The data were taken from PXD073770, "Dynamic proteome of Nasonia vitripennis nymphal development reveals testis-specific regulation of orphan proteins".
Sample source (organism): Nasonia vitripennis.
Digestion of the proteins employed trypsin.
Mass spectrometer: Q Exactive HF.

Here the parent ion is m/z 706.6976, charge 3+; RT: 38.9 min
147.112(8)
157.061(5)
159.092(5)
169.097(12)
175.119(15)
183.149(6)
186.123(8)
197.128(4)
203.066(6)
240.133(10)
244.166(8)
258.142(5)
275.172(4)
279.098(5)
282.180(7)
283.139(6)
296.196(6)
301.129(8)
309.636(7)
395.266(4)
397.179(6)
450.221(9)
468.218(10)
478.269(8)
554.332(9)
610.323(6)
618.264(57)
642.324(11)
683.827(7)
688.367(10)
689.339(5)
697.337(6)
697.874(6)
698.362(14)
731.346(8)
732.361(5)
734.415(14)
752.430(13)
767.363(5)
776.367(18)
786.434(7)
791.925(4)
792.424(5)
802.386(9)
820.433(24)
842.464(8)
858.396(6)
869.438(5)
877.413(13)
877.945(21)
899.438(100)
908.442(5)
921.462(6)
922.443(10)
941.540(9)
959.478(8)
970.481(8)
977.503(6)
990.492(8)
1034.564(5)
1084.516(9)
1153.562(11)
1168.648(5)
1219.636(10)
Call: GGKPITPTPGQNAPALPGC(cam)ER
Posterior probability: 90%
Lower-ranked matches: none
Modifications: carbamidomethylation on C19
Elemental formula: C90H148N28O29S
Monoisotopic mass: 2117.0688 Da
Precursor error: +1.0 ppm
Share of listed intensity explained: 52%
Protein: Uncharacterized protein (A0A7M7J570)
Protein positions: 250-270
Organism: Nasonia vitripennis
Peaks accounted for:
169.097	int. AP
175.119	y1
186.123	int. GK
240.133	int. APA
282.180	int. PAL
283.139	int. PGQ
309.636	y5++
397.179	int. PGQN
450.221	y8++
468.218	int. PGQNA
554.332	b6
610.323	b13++
618.264	y5
683.827	y13++
731.346	y6
734.415	b8-H2O
752.430	b8
802.386	y7
899.438	y8
970.481	y9
1034.564	b11
1084.516	y10
1219.636	b13